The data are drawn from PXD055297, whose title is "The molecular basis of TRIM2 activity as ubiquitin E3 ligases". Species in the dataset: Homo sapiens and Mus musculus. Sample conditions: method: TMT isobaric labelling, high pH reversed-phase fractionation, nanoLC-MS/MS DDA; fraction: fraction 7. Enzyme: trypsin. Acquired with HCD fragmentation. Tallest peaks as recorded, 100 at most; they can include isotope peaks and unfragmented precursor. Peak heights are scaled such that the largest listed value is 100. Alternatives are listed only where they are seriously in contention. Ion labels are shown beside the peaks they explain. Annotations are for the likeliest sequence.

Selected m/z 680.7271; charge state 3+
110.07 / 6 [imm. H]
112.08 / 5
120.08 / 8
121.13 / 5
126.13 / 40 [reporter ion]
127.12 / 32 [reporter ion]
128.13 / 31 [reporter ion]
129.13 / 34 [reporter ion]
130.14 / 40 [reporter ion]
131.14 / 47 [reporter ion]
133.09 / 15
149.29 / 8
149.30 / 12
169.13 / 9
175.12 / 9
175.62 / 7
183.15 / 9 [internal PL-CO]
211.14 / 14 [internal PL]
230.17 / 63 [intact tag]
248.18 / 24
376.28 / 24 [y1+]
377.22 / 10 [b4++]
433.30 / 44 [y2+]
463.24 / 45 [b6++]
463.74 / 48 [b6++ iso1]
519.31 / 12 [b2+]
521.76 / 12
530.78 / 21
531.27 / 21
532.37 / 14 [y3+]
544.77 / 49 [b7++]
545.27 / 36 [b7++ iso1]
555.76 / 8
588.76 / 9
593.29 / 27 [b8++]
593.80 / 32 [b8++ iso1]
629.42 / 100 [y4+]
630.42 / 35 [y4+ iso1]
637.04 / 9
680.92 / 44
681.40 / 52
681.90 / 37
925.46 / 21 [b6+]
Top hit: [TMT6plex]-VW[Trp->Kynurenin]PHGDYPLIPVGK[TMT6plex]
Posterior probability: 85%
Elemental formula: C92[13C]8H152N20[15N]2O23
Mass error: -0.7 ppm
Explained intensity: 72%
Bond coverage: 9 of 13
Observed mass: 2039.159 Da
Stretches of unproven order: V1-W2, P3-H4, G5-D6